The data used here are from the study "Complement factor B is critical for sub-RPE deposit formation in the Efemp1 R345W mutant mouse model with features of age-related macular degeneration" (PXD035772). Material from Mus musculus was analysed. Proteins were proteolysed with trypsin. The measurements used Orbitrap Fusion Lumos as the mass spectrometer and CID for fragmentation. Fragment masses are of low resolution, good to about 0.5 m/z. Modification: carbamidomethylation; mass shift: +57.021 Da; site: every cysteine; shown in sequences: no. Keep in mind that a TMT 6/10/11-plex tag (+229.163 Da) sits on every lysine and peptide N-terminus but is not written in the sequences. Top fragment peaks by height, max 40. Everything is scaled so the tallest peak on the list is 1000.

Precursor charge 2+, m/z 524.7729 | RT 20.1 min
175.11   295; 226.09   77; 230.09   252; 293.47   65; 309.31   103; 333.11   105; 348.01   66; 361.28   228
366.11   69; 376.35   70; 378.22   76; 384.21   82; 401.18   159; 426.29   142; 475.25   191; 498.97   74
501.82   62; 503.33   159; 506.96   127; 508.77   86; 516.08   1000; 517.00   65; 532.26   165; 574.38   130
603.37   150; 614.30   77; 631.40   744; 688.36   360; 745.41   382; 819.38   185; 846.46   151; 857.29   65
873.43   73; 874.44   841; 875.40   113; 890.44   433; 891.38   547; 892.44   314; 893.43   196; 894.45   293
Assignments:
| m/z | ion |
|---|---|
| 175.11 | y1 |
| 574.38 | y5 |
| 688.36 | y6 |
| 361.28 | b1 |
| 475.25 | b2 |
| 532.26 | b3 |
| 631.40 | b4 |
| 745.41 | b5 |
| 874.44 | b6 |
| 401.18 | y3-NH3 |
| 614.30 | b4-NH3 |
| 857.29 | b6-NH3 |
| 333.11 | a1 |
| 603.37 | a4 |
| 846.46 | a6 |
| 516.08 | precursor-H2O 2+ |
| 875.40 | b6 13C |
Top hit: MNGVNER, 0.99
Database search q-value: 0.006; From protein: Spectrin alpha chain, erythrocytic 1 (Spta1, P08032); Position in protein: 1686-1692; Observed mass: 1047.531 Da; Order not fixed by the main ion series: none